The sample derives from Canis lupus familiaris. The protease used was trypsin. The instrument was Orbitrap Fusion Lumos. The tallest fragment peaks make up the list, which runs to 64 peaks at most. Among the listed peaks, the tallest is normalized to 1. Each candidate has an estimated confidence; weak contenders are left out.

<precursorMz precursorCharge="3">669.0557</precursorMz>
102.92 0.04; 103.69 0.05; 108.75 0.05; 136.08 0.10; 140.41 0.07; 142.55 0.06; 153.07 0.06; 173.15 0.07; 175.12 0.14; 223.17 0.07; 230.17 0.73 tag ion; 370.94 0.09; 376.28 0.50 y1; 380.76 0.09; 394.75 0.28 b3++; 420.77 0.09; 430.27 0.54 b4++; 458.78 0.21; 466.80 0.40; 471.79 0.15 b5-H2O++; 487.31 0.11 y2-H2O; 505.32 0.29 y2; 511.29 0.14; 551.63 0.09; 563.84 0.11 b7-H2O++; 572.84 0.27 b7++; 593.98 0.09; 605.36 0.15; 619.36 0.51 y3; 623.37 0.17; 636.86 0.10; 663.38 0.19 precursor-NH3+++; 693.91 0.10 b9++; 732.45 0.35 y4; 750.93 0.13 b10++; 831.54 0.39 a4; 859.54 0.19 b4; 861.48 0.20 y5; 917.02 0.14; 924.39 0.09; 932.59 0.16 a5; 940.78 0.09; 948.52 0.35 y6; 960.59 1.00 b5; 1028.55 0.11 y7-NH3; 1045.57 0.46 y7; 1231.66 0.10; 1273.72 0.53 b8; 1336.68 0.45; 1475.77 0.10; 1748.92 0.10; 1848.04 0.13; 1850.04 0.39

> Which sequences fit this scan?
[TMT6plex]-K[TMT6plex]NSATPSELNEK[TMT6plex] [99%]

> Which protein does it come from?
Optineurin (OPTN, A0A8C0Q7P3), residues 368 to 379.

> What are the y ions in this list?
y1, y2, y3, y4, y5, y6 and y7.